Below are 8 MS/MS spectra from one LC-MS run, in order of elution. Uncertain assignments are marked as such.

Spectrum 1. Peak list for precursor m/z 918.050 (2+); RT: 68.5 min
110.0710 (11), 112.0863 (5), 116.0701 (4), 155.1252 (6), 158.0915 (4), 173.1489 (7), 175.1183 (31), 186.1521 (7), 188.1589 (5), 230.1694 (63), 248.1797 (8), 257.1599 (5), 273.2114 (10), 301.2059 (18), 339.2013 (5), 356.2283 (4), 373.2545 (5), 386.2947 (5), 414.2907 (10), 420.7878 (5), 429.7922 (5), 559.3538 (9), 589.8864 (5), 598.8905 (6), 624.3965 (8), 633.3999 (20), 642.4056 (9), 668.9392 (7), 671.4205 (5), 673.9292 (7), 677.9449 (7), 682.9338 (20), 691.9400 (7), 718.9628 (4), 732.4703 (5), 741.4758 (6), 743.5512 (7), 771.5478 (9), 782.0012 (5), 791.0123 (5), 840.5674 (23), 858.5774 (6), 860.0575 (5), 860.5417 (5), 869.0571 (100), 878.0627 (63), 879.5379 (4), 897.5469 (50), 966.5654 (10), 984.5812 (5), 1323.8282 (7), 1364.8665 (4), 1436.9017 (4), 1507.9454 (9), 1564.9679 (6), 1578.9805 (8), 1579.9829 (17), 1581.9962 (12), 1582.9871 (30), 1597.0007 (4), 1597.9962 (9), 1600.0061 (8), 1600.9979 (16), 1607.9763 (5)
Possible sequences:
1. (+229.16)-ALK(+229.16)S(+79.97)PLQSVVVR 98%
Cleavages seen: 7 of 11
Protein: Thyroid hormone receptor-associated protein 3 (THRAP3, Q9Y2W1)
Species: Homo sapiens
Fragment annotation:
110.0710 (11) unknown, 112.0863 (5) imm R-NH3, 116.0701 (4) unknown, 155.1252 (6) unknown, 158.0915 (4) y1-NH3, 173.1489 (7) unknown, 175.1183 (31) y1, 186.1521 (7) unknown, 188.1589 (5) unknown, 230.1694 (63) whole tag, 248.1797 (8) unknown, 257.1599 (5) y2-NH3, 273.2114 (10) a1, 301.2059 (18) b1, 339.2013 (5) int. PLQ, 356.2283 (4) y3-NH3, 373.2545 (5) y3, 386.2947 (5) a2, 414.2907 (10) b2, 420.7878 (5) unknown, 429.7922 (5) unknown, 559.3538 (9) y5, 589.8864 (5) b7-H3PO4 2+, 598.8905 (6) unknown, 624.3965 (8) unknown, 633.3999 (20) b8-H3PO4 2+, 642.4056 (9) unknown, 668.9392 (7) unknown, 671.4205 (5) unknown, 673.9292 (7) unknown, 677.9449 (7) unknown, 682.9338 (20) b9-H3PO4 2+, 691.9400 (7) unknown, 718.9628 (4) y11-H3PO4 2+, 732.4703 (5) b10-H3PO4 2+, 741.4758 (6) unknown, 743.5512 (7) a3, 771.5478 (9) b3, 782.0012 (5) b11-H3PO4 2+, 791.0123 (5) unknown, 840.5674 (23) b4-H3PO4, 858.5774 (6) unknown, 860.0575 (5) unknown, 860.5417 (5) unknown, 869.0571 (100) precursor-H3PO4 2+, 878.0627 (63) unknown, 879.5379 (4) y8-H2O, 897.5469 (50) y8, 966.5654 (10) y9-H3PO4, 984.5812 (5) unknown, 1323.8282 (7) y10-H3PO4, 1364.8665 (4) b9-H3PO4, 1436.9017 (4) y11-H3PO4, 1507.9454 (9) unknown, 1564.9679 (6) unknown, 1578.9805 (8) unknown, 1579.9829 (17) unknown, 1581.9962 (12) unknown, 1582.9871 (30) unknown, 1597.0007 (4) unknown, 1597.9962 (9) unknown, 1600.0061 (8) unknown, 1600.9979 (16) unknown, 1607.9763 (5) unknown

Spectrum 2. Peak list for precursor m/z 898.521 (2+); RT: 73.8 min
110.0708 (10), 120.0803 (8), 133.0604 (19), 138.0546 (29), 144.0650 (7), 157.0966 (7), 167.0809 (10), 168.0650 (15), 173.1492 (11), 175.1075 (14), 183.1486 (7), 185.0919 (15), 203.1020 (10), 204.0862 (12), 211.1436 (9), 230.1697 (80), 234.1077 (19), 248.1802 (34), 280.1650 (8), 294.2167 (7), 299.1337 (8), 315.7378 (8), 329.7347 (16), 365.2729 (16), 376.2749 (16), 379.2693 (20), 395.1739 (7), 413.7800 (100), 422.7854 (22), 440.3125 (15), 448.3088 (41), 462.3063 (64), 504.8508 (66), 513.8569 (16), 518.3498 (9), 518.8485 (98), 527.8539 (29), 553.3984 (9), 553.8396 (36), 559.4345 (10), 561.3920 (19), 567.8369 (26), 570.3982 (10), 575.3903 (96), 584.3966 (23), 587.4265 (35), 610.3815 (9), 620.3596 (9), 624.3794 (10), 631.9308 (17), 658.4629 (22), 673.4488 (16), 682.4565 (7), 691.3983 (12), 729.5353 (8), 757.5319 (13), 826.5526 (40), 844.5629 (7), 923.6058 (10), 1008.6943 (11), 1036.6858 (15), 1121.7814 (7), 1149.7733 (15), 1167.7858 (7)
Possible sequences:
1. (+229.16)-K(+229.16)AVS(+79.97)PLLLTTTN 99%
Cleavages seen: 7 of 11
Protein: Interferon-induced, double-stranded RNA-activated protein kinase (EIF2AK2, P19525)
Species: Homo sapiens
Fragment annotation:
110.0708 (10) unknown, 120.0803 (8) unknown, 133.0604 (19) y1, 138.0546 (29) unknown, 144.0650 (7) unknown, 157.0966 (7) unknown, 167.0809 (10) unknown, 168.0650 (15) unknown, 173.1492 (11) unknown, 175.1075 (14) unknown, 183.1486 (7) unknown, 185.0919 (15) unknown, 203.1020 (10) unknown, 204.0862 (12) unknown, 211.1436 (9) unknown, 230.1697 (80) whole tag, 234.1077 (19) y2, 248.1802 (34) unknown, 280.1650 (8) unknown, 294.2167 (7) unknown, 299.1337 (8) unknown, 315.7378 (8) unknown, 329.7347 (16) unknown, 365.2729 (16) unknown, 376.2749 (16) unknown, 379.2693 (20) unknown, 395.1739 (7) unknown, 413.7800 (100) unknown, 422.7854 (22) unknown, 440.3125 (15) unknown, 448.3088 (41) unknown, 462.3063 (64) unknown, 504.8508 (66) unknown, 513.8569 (16) unknown, 518.3498 (9) unknown, 518.8485 (98) b6-H3PO4 2+, 527.8539 (29) unknown, 553.3984 (9) unknown, 553.8396 (36) unknown, 559.4345 (10) a1, 561.3920 (19) unknown, 567.8369 (26) b6 2+, 570.3982 (10) unknown, 575.3903 (96) b7-H3PO4 2+, 584.3966 (23) unknown, 587.4265 (35) b1, 610.3815 (9) unknown, 620.3596 (9) unknown, 624.3794 (10) b7 2+, 631.9308 (17) b8-H3PO4 2+, 658.4629 (22) b2, 673.4488 (16) unknown, 682.4565 (7) b9-H3PO4 2+, 691.3983 (12) unknown, 729.5353 (8) a3, 757.5319 (13) b3, 826.5526 (40) b4-H3PO4, 844.5629 (7) unknown, 923.6058 (10) b5-H3PO4, 1008.6943 (11) unknown, 1036.6858 (15) b6-H3PO4, 1121.7814 (7) unknown, 1149.7733 (15) b7-H3PO4, 1167.7858 (7) unknown

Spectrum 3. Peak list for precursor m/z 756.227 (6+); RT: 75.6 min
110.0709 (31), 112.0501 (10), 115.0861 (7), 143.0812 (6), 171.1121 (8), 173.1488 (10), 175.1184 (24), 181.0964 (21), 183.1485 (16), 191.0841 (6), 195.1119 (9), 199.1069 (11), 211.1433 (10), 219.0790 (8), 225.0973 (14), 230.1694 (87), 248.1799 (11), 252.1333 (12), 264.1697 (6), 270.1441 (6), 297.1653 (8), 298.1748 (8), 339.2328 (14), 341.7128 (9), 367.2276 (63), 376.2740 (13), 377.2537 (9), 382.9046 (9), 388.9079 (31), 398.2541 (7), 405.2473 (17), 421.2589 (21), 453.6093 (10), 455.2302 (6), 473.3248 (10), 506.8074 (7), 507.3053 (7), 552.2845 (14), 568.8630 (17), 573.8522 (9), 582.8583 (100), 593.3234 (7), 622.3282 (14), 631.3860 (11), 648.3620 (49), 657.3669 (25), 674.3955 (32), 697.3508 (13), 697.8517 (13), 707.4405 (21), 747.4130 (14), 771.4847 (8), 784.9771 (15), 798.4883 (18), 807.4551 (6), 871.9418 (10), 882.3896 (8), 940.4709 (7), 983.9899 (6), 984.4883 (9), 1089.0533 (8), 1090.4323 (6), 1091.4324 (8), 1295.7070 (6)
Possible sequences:
1. (+229.16)-HPELTK(+229.16)PPPLM(+15.99)AAEPTAPLSHSASSDPADRLS(+79.97)PFLAAR selected as M+2 90%
Cleavages seen: 10 of 37
Protein: TBC1 domain family member 24 (TBC1D24, Q9ULP9)
Species: Homo sapiens
Fragment annotation:
110.0709 (31) imm H, 112.0501 (10) unknown, 115.0861 (7) int. AA-CO, 143.0812 (6) int. AA, 171.1121 (8) int. PT-CO, 173.1488 (10) unknown, 175.1184 (24) y1, 181.0964 (21) int. PT-H2O, 183.1485 (16) int. PL-CO, 191.0841 (6) int. M(+15.99)A-CO, 195.1119 (9) int. PP, 199.1069 (11) int. PT, 211.1433 (10) int. PL, 219.0790 (8) int. M(+15.99)A, 225.0973 (14) int. SH, 230.1694 (87) whole tag, 248.1799 (11) unknown, 252.1333 (12) int. PTA-H2O, 264.1697 (6) unknown, 270.1441 (6) int. PTA, 297.1653 (8) b3 2+, 298.1748 (8) int. PLS, 339.2328 (14) a1, 341.7128 (9) unknown, 367.2276 (63) b1, 376.2740 (13) unknown, 377.2537 (9) unknown, 382.9046 (9) unknown, 388.9079 (31) b6 3+, 398.2541 (7) unknown, 405.2473 (17) int. PPPL, 421.2589 (21) b7 3+, 453.6093 (10) b8 3+, 455.2302 (6) int. PPLM(+15.99), 473.3248 (10) unknown, 506.8074 (7) y9-H3PO4 2+, 507.3053 (7) y9-H3PO4 2+ 13C, 552.2845 (14) int. PPPLM(+15.99), 568.8630 (17) unknown, 573.8522 (9) b6-H2O 2+, 582.8583 (100) b6 2+, 593.3234 (7) b3, 622.3282 (14) unknown, 631.3860 (11) b7 2+, 648.3620 (49) y12-H3PO4 2+, 657.3669 (25) y6-NH3, 674.3955 (32) y6, 697.3508 (13) y12 2+, 697.8517 (13) y12 2+ 13C, 707.4405 (21) unknown, 747.4130 (14) unknown, 771.4847 (8) unknown, 784.9771 (15) b10 2+, 798.4883 (18) int. PELTK(+229.16), 807.4551 (6) b5, 871.9418 (10) y17-H3PO4 2+, 882.3896 (8) unknown, 940.4709 (7) y18-H3PO4 2+, 983.9899 (6) y19-H3PO4 2+, 984.4883 (9) y19-H3PO4 2+ 13C, 1089.0533 (8) y21-H3PO4 2+, 1090.4323 (6) unknown, 1091.4324 (8) unknown, 1295.7070 (6) y12-H3PO4

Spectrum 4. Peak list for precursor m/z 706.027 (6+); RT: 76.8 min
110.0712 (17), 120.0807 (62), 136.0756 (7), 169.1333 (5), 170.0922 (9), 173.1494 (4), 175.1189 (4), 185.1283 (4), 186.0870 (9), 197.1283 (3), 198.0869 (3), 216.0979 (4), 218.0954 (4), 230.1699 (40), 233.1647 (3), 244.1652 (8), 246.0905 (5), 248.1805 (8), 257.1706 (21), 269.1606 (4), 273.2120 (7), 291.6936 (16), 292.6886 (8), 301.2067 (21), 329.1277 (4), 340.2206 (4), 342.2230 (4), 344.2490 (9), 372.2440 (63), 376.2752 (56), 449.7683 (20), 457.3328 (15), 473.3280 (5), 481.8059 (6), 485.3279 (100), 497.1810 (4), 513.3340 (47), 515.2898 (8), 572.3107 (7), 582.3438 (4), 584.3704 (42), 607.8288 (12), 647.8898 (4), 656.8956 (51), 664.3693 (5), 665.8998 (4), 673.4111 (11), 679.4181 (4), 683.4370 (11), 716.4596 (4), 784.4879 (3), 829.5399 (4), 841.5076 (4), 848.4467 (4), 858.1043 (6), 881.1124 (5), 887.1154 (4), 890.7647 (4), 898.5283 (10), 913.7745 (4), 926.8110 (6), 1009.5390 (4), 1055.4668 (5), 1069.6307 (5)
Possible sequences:
1. (+229.16)-AAIPPPVYEEQDRPRS(+79.97)PTGPSNSFLANMGGTVAHK(+229.16) selected as M+1 60%
2. (+229.16)-AAIPPPVYEEQDRPRSPTGPSNS(+79.97)FLANMGGTVAHK(+229.16) selected as M+1 5%
3. (+229.16)-AAIPPPVYEEQDRPRSPTGPS(+79.97)NSFLANMGGTVAHK(+229.16) selected as M+1 5%
4. (+229.16)-AAIPPPVYEEQDRPRS(+79.97)PTGPSN(+0.98)SFLANMGGTVAHK(+229.16) 5%
Fragment annotation (first sequence):
110.0712 (17) imm H, 120.0807 (62) imm F, 136.0756 (7) imm Y, 169.1333 (5) int. PV-CO, 170.0922 (9) unknown, 173.1494 (4) unknown, 175.1189 (4) unknown, 185.1283 (4) int. AI, 186.0870 (9) int. AN, 197.1283 (3) int. PV, 198.0869 (3) int. GGT-H2O, 216.0979 (4) int. GGT, 218.0954 (4) int. NM-CO, 230.1699 (40) whole tag, 233.1647 (3) unknown, 244.1652 (8) unknown, 246.0905 (5) int. NM, 248.1805 (8) unknown, 257.1706 (21) y2 2+, 269.1606 (4) unknown, 273.2120 (7) a1, 291.6936 (16) unknown, 292.6886 (8) y3 2+, 301.2067 (21) b1, 329.1277 (4) unknown, 340.2206 (4) unknown, 342.2230 (4) y4 2+, 344.2490 (9) a2, 372.2440 (63) b2, 376.2752 (56) y1, 449.7683 (20) y7 2+, 457.3328 (15) a3, 473.3280 (5) unknown, 481.8059 (6) unknown, 485.3279 (100) b3, 497.1810 (4) unknown, 513.3340 (47) y2, 515.2898 (8) y8 2+, 572.3107 (7) y9 2+, 582.3438 (4) unknown, 584.3704 (42) y3, 607.8288 (12) y10 2+, 647.8898 (4) unknown, 656.8956 (51) unknown, 664.3693 (5) y11 2+, 665.8998 (4) unknown, 673.4111 (11) unknown, 679.4181 (4) unknown, 683.4370 (11) y4, 716.4596 (4) unknown, 784.4879 (3) y5, 829.5399 (4) unknown, 841.5076 (4) y6, 848.4467 (4) b13 2+, 858.1043 (6) unknown, 881.1124 (5) unknown, 887.1154 (4) unknown, 890.7647 (4) unknown, 898.5283 (10) y7, 913.7745 (4) unknown, 926.8110 (6) unknown, 1009.5390 (4) unknown, 1055.4668 (5) unknown, 1069.6307 (5) unknown

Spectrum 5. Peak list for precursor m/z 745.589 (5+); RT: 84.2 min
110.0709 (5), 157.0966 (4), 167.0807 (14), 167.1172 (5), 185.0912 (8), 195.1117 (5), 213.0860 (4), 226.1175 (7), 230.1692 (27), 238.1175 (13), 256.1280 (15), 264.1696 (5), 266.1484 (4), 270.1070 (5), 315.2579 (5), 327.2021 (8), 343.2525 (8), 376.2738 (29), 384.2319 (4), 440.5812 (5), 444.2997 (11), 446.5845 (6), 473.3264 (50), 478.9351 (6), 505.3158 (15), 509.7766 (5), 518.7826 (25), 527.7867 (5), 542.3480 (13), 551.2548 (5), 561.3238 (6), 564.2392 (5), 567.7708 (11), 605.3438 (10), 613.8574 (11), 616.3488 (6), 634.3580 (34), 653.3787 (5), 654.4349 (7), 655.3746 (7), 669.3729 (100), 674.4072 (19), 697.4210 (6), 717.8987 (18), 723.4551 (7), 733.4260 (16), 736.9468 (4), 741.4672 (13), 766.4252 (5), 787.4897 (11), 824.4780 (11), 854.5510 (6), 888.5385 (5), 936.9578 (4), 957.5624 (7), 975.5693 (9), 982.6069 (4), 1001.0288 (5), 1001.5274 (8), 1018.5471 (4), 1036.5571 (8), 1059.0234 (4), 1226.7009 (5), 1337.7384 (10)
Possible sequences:
1. (+229.16)-LMSLLTSPHQPPPPPPASASPSAVPN(+0.98)GPQS(+79.97)PK(+229.16) 90%
Cleavages seen: 13 of 31
Protein: Formin-binding protein 1 (FNBP1, Q96RU3)
Species: Homo sapiens
Fragment annotation:
110.0709 (5) imm H, 157.0966 (4) int. SP-CO, 167.0807 (14) int. SP-H2O, 167.1172 (5) int. PP-CO, 185.0912 (8) int. SP, 195.1117 (5) int. PP, 213.0860 (4) int. PN(+0.98), 226.1175 (7) int. QP, 230.1692 (27) whole tag, 238.1175 (13) int. PAS-H2O, 256.1280 (15) int. PAS, 264.1696 (5) unknown, 266.1484 (4) int. PPA, 270.1070 (5) int. PN(+0.98)G, 315.2579 (5) a1, 327.2021 (8) unknown, 343.2525 (8) b1, 376.2738 (29) y1, 384.2319 (4) y5-H3PO4 2+, 440.5812 (5) unknown, 444.2997 (11) unknown, 446.5845 (6) unknown, 473.3264 (50) y2, 478.9351 (6) unknown, 505.3158 (15) unknown, 509.7766 (5) unknown, 518.7826 (25) y8-H3PO4 2+, 527.7867 (5) unknown, 542.3480 (13) y3-H3PO4, 551.2548 (5) unknown, 561.3238 (6) b3, 564.2392 (5) unknown, 567.7708 (11) y8 2+, 605.3438 (10) b9 2+, 613.8574 (11) unknown, 616.3488 (6) unknown, 634.3580 (34) unknown, 653.3787 (5) unknown, 654.4349 (7) unknown, 655.3746 (7) unknown, 669.3729 (100) b10 2+, 674.4072 (19) b4, 697.4210 (6) unknown, 717.8987 (18) b11 2+, 723.4551 (7) unknown, 733.4260 (16) unknown, 736.9468 (4) unknown, 741.4672 (13) unknown, 766.4252 (5) b12 2+, 787.4897 (11) b5, 824.4780 (11) y6-H3PO4, 854.5510 (6) unknown, 888.5385 (5) b6, 936.9578 (4) unknown, 957.5624 (7) b7-H2O, 975.5693 (9) b7, 982.6069 (4) unknown, 1001.0288 (5) unknown, 1001.5274 (8) unknown, 1018.5471 (4) unknown, 1036.5571 (8) y8-H3PO4, 1059.0234 (4) unknown, 1226.7009 (5) unknown, 1337.7384 (10) b10

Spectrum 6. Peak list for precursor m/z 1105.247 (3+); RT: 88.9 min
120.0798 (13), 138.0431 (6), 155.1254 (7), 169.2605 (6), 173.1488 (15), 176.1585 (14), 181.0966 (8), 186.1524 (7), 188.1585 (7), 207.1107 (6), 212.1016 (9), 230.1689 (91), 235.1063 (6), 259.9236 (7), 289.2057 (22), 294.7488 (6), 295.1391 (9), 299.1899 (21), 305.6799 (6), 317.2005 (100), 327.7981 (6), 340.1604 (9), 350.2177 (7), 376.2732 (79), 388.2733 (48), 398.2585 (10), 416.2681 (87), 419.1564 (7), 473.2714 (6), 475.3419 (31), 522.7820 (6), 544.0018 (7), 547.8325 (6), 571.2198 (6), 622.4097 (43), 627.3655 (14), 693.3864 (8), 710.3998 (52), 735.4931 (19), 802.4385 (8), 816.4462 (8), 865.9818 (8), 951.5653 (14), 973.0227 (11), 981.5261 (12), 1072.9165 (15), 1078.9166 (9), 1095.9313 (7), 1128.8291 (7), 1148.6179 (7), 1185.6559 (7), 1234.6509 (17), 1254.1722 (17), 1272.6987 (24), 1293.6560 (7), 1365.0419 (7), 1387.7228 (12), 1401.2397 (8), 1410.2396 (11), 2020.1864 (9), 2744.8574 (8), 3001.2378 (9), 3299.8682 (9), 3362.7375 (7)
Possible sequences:
1. (+229.16)-SVPNTPLRPNQQS(+79.97)VVN(+0.98)SSFSELFVK(+229.16) 45%
2. (+229.16)-SVPNTPLRPN(+0.98)QQS(+79.97)VVNSSFSELFVK(+229.16) 25%
3. (+229.16)-SVPNTPLRPNQQ(+0.98)S(+79.97)VVNSSFSELFVK(+229.16) 10%
4. (+229.16)-SVPNTPLRPNQ(+0.98)QS(+79.97)VVNSSFSELFVK(+229.16) 10%
Protein: Thyroid receptor-interacting protein 11 (TRIP11, Q15643)
Species: Homo sapiens
Fragment annotation (first sequence):
120.0798 (13) imm F, 138.0431 (6) unknown, 155.1254 (7) unknown, 169.2605 (6) unknown, 173.1488 (15) unknown, 176.1585 (14) unknown, 181.0966 (8) unknown, 186.1524 (7) unknown, 188.1585 (7) unknown, 207.1107 (6) int. SF-CO, 212.1016 (9) int. PN, 230.1689 (91) whole tag, 235.1063 (6) int. SF, 259.9236 (7) unknown, 289.2057 (22) a1, 294.7488 (6) unknown, 295.1391 (9) unknown, 299.1899 (21) unknown, 305.6799 (6) unknown, 317.2005 (100) b1, 327.7981 (6) unknown, 340.1604 (9) int. PNQ, 350.2177 (7) unknown, 376.2732 (79) y1, 388.2733 (48) a2, 398.2585 (10) b2-H2O, 416.2681 (87) b2, 419.1564 (7) unknown, 473.2714 (6) unknown, 475.3419 (31) y2, 522.7820 (6) unknown, 544.0018 (7) unknown, 547.8325 (6) b8 2+, 571.2198 (6) unknown, 622.4097 (43) y3, 627.3655 (14) b4, 693.3864 (8) unknown, 710.3998 (52) b5-H2O, 735.4931 (19) y4, 802.4385 (8) unknown, 816.4462 (8) unknown, 865.9818 (8) unknown, 951.5653 (14) y6, 973.0227 (11) unknown, 981.5261 (12) unknown, 1072.9165 (15) unknown, 1078.9166 (9) unknown, 1095.9313 (7) unknown, 1128.8291 (7) unknown, 1148.6179 (7) unknown, 1185.6559 (7) y8, 1234.6509 (17) unknown, 1254.1722 (17) unknown, 1272.6987 (24) y9, 1293.6560 (7) y20 2+, 1365.0419 (7) unknown, 1387.7228 (12) y10, 1401.2397 (8) unknown, 1410.2396 (11) unknown, 2020.1864 (9) unknown, 2744.8574 (8) unknown, 3001.2378 (9) unknown, 3299.8682 (9) unknown, 3362.7375 (7) unknown

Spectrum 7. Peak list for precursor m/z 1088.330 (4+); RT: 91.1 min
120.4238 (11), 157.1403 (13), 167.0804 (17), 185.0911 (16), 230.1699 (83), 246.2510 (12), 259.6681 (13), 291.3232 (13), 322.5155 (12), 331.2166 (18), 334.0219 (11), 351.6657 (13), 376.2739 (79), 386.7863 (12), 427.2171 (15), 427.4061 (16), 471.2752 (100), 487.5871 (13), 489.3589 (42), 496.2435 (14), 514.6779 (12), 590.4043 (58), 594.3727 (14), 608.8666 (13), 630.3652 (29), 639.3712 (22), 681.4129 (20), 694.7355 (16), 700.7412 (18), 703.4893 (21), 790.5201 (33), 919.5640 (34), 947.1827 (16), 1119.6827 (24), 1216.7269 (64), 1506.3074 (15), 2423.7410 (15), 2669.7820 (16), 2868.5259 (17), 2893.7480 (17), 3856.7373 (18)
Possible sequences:
1. (+229.16)-TAS(+79.97)PLPLRPDAPVEK(+229.16)S(+79.97)PEETATQVPSLESLTLK(+229.16) selected as M+1 65%
2. (+229.16)-TAS(+79.97)PLPLRPDAPVEK(+229.16)SPEETAT(+79.97)QVPSLESLTLK(+229.16) selected as M+1 10%
3. (+229.16)-TAS(+79.97)PLPLRPDAPVEK(+229.16)SPEET(+79.97)ATQVPSLESLTLK(+229.16) selected as M+1 10%
Protein: Chromodomain-helicase-DNA-binding protein 8 (CHD8, Q9HCK8)
Species: Homo sapiens
Fragment annotation (first sequence):
120.4238 (11) unknown, 157.1403 (13) unknown, 167.0804 (17) int. PS-H2O, 185.0911 (16) int. PS, 230.1699 (83) whole tag, 246.2510 (12) unknown, 259.6681 (13) unknown, 291.3232 (13) unknown, 322.5155 (12) unknown, 331.2166 (18) b1, 334.0219 (11) unknown, 351.6657 (13) unknown, 376.2739 (79) y1, 386.7863 (12) unknown, 427.2171 (15) int. PSLE, 427.4061 (16) unknown, 471.2752 (100) b3-H3PO4, 487.5871 (13) unknown, 489.3589 (42) y2, 496.2435 (14) unknown, 514.6779 (12) unknown, 590.4043 (58) y3, 594.3727 (14) unknown, 608.8666 (13) y9 2+, 630.3652 (29) b10-H3PO4 2+, 639.3712 (22) unknown, 681.4129 (20) b5-H3PO4, 694.7355 (16) unknown, 700.7412 (18) unknown, 703.4893 (21) y4, 790.5201 (33) y5, 919.5640 (34) y6, 947.1827 (16) unknown, 1119.6827 (24) y8, 1216.7269 (64) y9, 1506.3074 (15) unknown, 2423.7410 (15) unknown, 2669.7820 (16) unknown, 2868.5259 (17) unknown, 2893.7480 (17) unknown, 3856.7373 (18) unknown

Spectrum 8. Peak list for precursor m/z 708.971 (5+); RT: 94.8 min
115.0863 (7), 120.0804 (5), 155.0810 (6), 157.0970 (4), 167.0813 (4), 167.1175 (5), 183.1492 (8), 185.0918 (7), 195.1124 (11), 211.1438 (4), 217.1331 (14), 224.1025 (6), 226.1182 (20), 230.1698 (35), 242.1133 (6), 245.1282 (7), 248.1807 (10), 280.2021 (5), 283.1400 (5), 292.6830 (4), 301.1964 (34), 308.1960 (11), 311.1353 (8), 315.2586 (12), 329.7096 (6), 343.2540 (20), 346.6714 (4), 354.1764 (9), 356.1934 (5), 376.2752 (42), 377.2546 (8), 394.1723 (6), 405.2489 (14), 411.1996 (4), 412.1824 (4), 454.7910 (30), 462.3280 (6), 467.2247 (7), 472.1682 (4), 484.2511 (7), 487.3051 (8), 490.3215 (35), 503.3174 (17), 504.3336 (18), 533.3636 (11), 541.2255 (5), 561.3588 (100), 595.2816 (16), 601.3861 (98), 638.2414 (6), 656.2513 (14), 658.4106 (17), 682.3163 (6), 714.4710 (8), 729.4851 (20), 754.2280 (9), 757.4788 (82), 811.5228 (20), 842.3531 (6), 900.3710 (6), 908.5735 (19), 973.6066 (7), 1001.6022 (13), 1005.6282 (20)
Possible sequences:
1. (+229.16)-LFAPVPFPSGSTEDVS(+79.97)PSGPQQPPPLPQK(+229.16) selected as M+1 45%
2. (+229.16)-LFAPVPFPS(+79.97)GSTEDVSPSGPQQPPPLPQK(+229.16) selected as M+1 15%
3. (+229.16)-LFAPVPFPSGS(+79.97)TEDVSPSGPQQPPPLPQK(+229.16) selected as M+1 10%
4. (+229.16)-LFAPVPFPSGSTEDVSPS(+79.97)GPQQPPPLPQK(+229.16) selected as M+1 10%
Fragment annotation (first sequence):
115.0863 (7) unknown, 120.0804 (5) imm F, 155.0810 (6) int. GP, 157.0970 (4) int. PS-CO, 167.0813 (4) int. PS-H2O, 167.1175 (5) int. PP-CO, 183.1492 (8) int. PL-CO, 185.0918 (7) int. PS, 195.1124 (11) int. PP, 211.1438 (4) int. PL, 217.1331 (14) int. PF-CO, 224.1025 (6) int. PSG-H2O, 226.1182 (20) int. PQ, 230.1698 (35) whole tag, 242.1133 (6) int. PSG, 245.1282 (7) int. PF, 248.1807 (10) unknown, 280.2021 (5) unknown, 283.1400 (5) int. GPQ, 292.6830 (4) y3-NH3 2+, 301.1964 (34) y3 2+, 308.1960 (11) int. PPL, 311.1353 (8) unknown, 315.2586 (12) a1, 329.7096 (6) unknown, 343.2540 (20) b1, 346.6714 (4) unknown, 354.1764 (9) int. PQQ, 356.1934 (5) unknown, 376.2752 (42) y1, 377.2546 (8) unknown, 394.1723 (6) unknown, 405.2489 (14) int. PPPL, 411.1996 (4) int. GPQQ, 412.1824 (4) unknown, 454.7910 (30) y6 2+, 462.3280 (6) a2, 467.2247 (7) int. PSGPQ, 472.1682 (4) unknown, 484.2511 (7) unknown, 487.3051 (8) y2-NH3, 490.3215 (35) b2, 503.3174 (17) y7 2+, 504.3336 (18) y2, 533.3636 (11) a3, 541.2255 (5) unknown, 561.3588 (100) b3, 595.2816 (16) int. PSGPQQ, 601.3861 (98) y3, 638.2414 (6) unknown, 656.2513 (14) unknown, 658.4106 (17) b4, 682.3163 (6) unknown, 714.4710 (8) y4, 729.4851 (20) a5, 754.2280 (9) unknown, 757.4788 (82) b5, 811.5228 (20) y5, 842.3531 (6) unknown, 900.3710 (6) unknown, 908.5735 (19) y6, 973.6066 (7) a7, 1001.6022 (13) b7, 1005.6282 (20) y7

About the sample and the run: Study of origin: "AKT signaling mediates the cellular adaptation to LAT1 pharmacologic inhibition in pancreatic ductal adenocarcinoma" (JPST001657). The biological material was derived from Homo sapiens. Cell lysates digested, labelled with tandem mass tags, phosphopeptides enriched by immobilized metal affinity chromatography (stepwise elution fractions); LC-MS/MS on a Q Exactive with MS2-based TMT quantitation. Peptides were generated by digestion with trypsin. The spectra were recorded on Q Exactive.